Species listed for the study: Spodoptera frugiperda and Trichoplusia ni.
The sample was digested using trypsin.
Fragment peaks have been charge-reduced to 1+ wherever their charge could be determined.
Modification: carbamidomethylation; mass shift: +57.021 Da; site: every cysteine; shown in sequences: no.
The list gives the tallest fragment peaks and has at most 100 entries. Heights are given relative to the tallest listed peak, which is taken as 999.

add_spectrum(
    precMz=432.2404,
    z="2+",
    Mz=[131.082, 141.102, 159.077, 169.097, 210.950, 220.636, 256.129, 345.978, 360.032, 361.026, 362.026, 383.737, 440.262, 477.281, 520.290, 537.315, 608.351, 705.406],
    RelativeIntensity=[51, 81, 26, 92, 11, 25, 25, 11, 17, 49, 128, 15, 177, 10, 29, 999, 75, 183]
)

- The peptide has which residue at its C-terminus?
  Arginine [R].

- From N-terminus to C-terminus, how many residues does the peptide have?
  Number of residues: 9.

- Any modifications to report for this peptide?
  Nope.

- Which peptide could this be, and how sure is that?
  SAPAPPAPR (99%)

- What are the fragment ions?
  y4 = 440.262, y4²⁺ = 220.636, y5 = 537.315, y6 = 608.351, y7 = 705.406, b2 = 159.077, b3 = 256.129, y5-NH3 = 520.290, a2 = 131.082, internal AP-CO = 141.102, internal AP = 169.097

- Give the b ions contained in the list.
  b2 and b3.